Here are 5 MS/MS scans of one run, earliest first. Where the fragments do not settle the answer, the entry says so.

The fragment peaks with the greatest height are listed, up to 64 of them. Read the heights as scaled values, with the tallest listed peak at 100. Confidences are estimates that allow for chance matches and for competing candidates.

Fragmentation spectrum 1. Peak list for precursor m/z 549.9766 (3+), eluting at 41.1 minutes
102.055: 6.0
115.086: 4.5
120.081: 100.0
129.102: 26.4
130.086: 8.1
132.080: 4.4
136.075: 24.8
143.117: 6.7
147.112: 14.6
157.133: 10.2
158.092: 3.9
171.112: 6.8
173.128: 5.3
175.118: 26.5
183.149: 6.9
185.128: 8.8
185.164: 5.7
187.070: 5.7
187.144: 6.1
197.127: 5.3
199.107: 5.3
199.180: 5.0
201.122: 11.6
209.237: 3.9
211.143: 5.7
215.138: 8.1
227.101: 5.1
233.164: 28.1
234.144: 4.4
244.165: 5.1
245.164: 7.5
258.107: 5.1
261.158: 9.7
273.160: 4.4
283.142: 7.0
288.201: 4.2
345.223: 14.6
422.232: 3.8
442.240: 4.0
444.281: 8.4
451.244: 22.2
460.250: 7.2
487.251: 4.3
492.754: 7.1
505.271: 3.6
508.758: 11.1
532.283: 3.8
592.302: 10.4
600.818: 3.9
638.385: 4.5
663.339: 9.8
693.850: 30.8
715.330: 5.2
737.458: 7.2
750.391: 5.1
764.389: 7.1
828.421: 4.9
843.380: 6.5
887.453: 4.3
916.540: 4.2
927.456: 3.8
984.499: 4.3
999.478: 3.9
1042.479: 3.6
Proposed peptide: KIQ(deam)LPGVFTASTTQR - 95%
Share of listed intensity explained: 29%
Annotated peaks: 120.081 imm(F), 158.092 y1-NH3, 175.118 y1, 234.144 b4-NH3^2, 505.271 y4, 592.302 y5, 638.385 b6, 663.339 y6, 737.458 b7, 764.389 y7

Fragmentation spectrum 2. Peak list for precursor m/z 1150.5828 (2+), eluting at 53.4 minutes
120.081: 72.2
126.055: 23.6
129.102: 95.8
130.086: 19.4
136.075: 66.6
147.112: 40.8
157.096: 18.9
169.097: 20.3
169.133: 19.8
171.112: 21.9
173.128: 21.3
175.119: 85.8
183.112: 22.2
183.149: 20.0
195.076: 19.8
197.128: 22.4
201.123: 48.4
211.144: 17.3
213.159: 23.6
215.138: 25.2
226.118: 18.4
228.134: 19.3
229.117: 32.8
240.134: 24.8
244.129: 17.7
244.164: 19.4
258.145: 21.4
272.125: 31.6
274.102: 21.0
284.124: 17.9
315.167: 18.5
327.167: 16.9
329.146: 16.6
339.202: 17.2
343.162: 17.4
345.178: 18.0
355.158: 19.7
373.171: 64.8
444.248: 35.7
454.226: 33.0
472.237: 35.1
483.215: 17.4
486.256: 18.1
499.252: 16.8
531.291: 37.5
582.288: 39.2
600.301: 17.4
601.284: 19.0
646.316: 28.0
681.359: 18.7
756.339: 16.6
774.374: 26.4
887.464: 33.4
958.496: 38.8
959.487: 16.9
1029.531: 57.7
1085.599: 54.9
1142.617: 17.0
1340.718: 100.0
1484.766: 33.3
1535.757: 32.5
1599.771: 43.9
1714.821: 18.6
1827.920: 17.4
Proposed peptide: VTDGVLDDGSPTIAALQDELNR as its M+1 isotope - 98%
Share of listed intensity explained: 57%
Annotated peaks: 129.102 int(GV-CO), 157.096 int(GV), 173.128 a2, 175.119 y1, 183.112 b2-H2O, 197.128 int(TI-H2O), 201.123 b2, 213.159 int(VL), 215.138 int(TI), 228.134 int(LN), 229.117 int(LD), 272.125 int(DGV), 274.102 int(TDG), 343.162 int(GSPT), 345.178 a4, 355.158 b4-H2O, 373.171 b4, 444.248 a5, 454.226 b5-H2O, 472.237 b5, 531.291 y4, 646.316 y5, 774.374 y6, 887.464 y7, 958.496 y8, 1029.531 y9, 1142.617 y10, 1340.718 y12, 1484.766 y14, 1714.821 y16, 1827.920 y17

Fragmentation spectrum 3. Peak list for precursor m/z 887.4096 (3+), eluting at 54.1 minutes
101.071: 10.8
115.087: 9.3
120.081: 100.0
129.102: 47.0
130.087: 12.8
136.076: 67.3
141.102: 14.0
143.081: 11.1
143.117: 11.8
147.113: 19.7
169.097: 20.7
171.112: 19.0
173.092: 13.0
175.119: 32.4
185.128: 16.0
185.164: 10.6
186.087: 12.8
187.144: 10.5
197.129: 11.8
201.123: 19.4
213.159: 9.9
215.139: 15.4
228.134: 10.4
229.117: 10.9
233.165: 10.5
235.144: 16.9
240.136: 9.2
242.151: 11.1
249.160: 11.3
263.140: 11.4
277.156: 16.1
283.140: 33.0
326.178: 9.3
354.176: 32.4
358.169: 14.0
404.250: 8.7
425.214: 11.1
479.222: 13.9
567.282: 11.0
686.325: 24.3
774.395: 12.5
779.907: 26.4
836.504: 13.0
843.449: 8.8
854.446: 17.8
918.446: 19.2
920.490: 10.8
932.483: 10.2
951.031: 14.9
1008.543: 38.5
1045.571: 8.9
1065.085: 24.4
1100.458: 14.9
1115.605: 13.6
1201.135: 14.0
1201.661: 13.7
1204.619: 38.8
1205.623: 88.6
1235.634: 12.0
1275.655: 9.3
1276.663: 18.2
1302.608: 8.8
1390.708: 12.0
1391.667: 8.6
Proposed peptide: LRDWDPSDDYQ(deam)FQDFDIVVTGK - 25%; or LRDWDPSDDYQFQ(deam)DFDIVVTGK - 20%; or LRDWDPSDDYQFQDFDIVVTGK as its M+1 isotope - 10%
The extra dalton could be deamidation or an isotope peak.
Annotated peaks (first sequence): 101.071 imm(Q), 120.081 imm(F), 129.102 y1-H2O, 130.087 y1-NH3, 136.076 imm(Y), 147.113 y1, 404.250 y4, 686.325 b5, 1100.458 b9

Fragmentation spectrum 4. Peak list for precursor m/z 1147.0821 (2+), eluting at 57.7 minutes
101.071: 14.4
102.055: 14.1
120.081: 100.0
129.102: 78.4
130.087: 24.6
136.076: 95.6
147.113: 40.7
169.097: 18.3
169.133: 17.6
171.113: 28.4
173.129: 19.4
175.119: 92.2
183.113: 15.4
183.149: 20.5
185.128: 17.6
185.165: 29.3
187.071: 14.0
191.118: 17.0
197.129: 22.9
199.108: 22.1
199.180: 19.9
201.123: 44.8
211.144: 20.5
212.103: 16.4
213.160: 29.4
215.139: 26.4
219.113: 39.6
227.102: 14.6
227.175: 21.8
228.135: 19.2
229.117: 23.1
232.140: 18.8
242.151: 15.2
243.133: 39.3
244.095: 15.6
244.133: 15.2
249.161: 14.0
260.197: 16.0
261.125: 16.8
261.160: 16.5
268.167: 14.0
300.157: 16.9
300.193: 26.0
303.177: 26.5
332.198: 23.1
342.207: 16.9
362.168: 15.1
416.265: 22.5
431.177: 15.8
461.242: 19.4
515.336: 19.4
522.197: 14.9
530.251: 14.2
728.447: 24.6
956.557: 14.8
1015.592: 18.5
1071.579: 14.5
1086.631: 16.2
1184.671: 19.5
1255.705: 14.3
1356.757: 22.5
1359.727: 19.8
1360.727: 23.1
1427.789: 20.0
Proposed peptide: TPYC(cam)TELATALDLDAIAAAGVR as its M+1 isotope - 99%
Share of listed intensity explained: 28%
Annotated peaks: 102.055 imm(E), 136.076 imm(Y), 171.113 a2, 175.119 y1, 199.108 b2, 228.135 int(AGV), 300.157 int(ALD), 362.168 b3, 522.197 b4, 728.447 y8, 956.557 y10, 1071.579 y11, 1184.671 y12, 1255.705 y13, 1356.757 y14, 1427.789 y15

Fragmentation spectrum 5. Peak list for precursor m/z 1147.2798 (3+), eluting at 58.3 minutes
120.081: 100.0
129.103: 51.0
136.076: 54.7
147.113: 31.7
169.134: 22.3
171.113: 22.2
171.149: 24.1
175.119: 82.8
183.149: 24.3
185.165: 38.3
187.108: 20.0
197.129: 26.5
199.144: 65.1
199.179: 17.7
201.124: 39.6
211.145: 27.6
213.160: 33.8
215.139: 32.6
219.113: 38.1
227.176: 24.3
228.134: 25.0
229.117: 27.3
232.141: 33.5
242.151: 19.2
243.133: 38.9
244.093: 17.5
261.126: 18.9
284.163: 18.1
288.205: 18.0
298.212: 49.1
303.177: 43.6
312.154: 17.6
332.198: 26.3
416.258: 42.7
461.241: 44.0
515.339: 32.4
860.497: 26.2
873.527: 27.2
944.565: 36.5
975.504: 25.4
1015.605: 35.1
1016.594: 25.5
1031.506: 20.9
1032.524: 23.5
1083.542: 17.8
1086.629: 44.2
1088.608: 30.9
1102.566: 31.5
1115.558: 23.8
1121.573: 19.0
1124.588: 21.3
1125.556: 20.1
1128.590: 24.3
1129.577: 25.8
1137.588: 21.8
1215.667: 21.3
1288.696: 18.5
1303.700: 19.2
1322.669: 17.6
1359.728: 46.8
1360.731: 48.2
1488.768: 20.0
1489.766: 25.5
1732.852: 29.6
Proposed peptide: VVVLGGGVAGQNAANIAM(ox)GLGADVTVLDTDLDKLR as its M+1 isotope - 40%; or VVVLGGGVAGQNAAN(deam)IAM(ox)GLGADVTVLDTDLDKLR - 10%; or VVVLGGGVAGQN(deam)AANIAM(ox)GLGADVTVLDTDLDKLR - 10%; or TFTGIGQQIADEIHARLGHDVRTTVLGHIQR - 5%
Annotated peaks (first sequence): 171.149 a2, 175.119 y1, 199.144 b2, 288.205 y2, 298.212 b3, 860.497 y7, 975.504 y8, 1088.608 y9, 1288.696 y11

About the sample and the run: The digest was prepared with trypsin. Mass spectrometer used: Q Exactive HF.